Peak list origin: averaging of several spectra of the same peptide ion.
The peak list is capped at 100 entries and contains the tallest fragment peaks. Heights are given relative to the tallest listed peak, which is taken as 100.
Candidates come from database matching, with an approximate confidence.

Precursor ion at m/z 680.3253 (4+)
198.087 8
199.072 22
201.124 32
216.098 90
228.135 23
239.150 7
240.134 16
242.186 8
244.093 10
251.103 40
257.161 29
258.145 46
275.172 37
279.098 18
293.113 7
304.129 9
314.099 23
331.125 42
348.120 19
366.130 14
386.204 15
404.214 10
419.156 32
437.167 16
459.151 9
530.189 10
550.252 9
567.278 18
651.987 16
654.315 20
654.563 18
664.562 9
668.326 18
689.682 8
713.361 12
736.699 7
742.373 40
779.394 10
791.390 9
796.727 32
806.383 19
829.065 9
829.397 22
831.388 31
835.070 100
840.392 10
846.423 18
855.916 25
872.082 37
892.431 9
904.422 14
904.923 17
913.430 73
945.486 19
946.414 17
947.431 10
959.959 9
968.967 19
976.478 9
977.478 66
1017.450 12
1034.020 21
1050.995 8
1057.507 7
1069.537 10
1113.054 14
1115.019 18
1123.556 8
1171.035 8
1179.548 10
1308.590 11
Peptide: SQDYSAIKDVFRPGHADYTYEQK
Probability: 99%
PTMs: none
Explained intensity: 72%
Cleavages seen: 17 of 22
Organism: Escherichia coli
Order not fixed by the main ion series: S1-Q2, F11-R12, P13-H15, Q22-K23
Fragment assignments: [(198.087, "b2-H2O"), (199.072, "b2-NH3"), (216.098, "b2"), (242.186, "int IK"), (244.093, "int QD"), (251.103, "int YS"), (257.161, "y2-H2O"), (258.145, "y2-NH3"), (275.172, "y2"), (279.098, "int DY"), (293.113, "int YE"), (314.099, "b3-NH3"), (331.125, "b3"), (348.120, "int DYS-H2O"), (366.130, "int DYS"), (386.204, "y3-H2O"), (404.214, "y3"), (437.167, "int DYSA"), (550.252, "y4-NH3"), (567.278, "y4"), (651.987, "y16+++"), (668.326, "y5"), (689.682, "y17+++"), (713.361, "y18+++"), (742.373, "y19+++"), (796.727, "y20+++"), (806.383, "y13++"), (831.388, "y6"), (835.070, "y21+++"), (855.916, "y14++"), (904.422, "y15-H2O++"), (904.923, "y15-NH3++"), (913.430, "y15++"), (946.414, "y7"), (947.431, "y7 iso1"), (968.967, "y16-NH3++"), (977.478, "y16++"), (1017.450, "y8"), (1034.020, "y17++"), (1069.537, "y18++"), (1113.054, "y19++"), (1308.590, "y11")]

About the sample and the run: Organism(s): Escherichia coli. Peptide fragmentation: HCD.